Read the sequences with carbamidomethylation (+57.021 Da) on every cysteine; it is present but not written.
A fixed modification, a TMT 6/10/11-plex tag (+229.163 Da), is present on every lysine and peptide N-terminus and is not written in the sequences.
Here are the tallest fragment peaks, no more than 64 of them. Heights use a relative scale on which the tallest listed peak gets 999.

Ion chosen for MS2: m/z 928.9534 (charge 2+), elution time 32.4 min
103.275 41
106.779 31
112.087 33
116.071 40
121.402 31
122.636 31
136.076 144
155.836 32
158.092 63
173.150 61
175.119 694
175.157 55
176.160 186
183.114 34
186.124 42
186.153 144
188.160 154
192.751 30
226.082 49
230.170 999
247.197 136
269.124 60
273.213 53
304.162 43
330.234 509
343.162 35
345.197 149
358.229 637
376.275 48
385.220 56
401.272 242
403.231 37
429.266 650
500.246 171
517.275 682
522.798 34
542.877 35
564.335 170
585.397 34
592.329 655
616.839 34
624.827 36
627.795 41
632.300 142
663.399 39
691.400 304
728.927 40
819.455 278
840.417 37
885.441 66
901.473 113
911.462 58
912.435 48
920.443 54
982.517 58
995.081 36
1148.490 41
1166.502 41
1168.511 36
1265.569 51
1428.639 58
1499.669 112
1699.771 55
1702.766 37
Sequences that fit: {"QAYVQYNEDNVER": 0.99}
Mods: only the fixed ones
Molecular formula: C77[13C]4H122N21[15N]O28
Theoretical neutral mass: 1855.8903 Da
Cleavages seen: 11 of 12
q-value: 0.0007
From protein: Cytoplasmic dynein 2 intermediate chain 1 (Dync2i1, Q8C761)
Organism: Mus musculus
Stretches of unproven order: N7-E8
Annotated peaks:
112.087 → imm(R-NH3)
136.076 → imm(Y)
158.092 → y1-NH3
175.119 → y1
230.170 → cleaved tag
304.162 → y2
330.234 → a1
343.162 → int NVE
358.229 → b1
385.220 → y3-H2O
401.272 → a2
403.231 → y3
429.266 → b2
500.246 → y4-NH3
517.275 → y4
564.335 → a3
592.329 → b3
632.300 → y5
663.399 → a4
691.400 → b4
819.455 → b5
920.443 → parent-NH3²⁺
982.517 → b6
1148.490 → y9-H2O
1166.502 → y9
1265.569 → y10
1428.639 → y11
1499.669 → y12

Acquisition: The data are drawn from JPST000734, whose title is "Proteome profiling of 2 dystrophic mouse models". The sample was taken from Mus musculus. Recorded for this sample: strain: C57BL/6 background; material: tibialis anterior muscle; health: mixed: healthy and Duchenne muscular dystrophy models; time: 16 weeks of age; multiplexed genotypes: wild type, mdx, mdx52 (3 mice each); fraction: IEF fraction 29. Protease for the digest: trypsin. MS instrument: Q Exactive | fragmentation: HCD.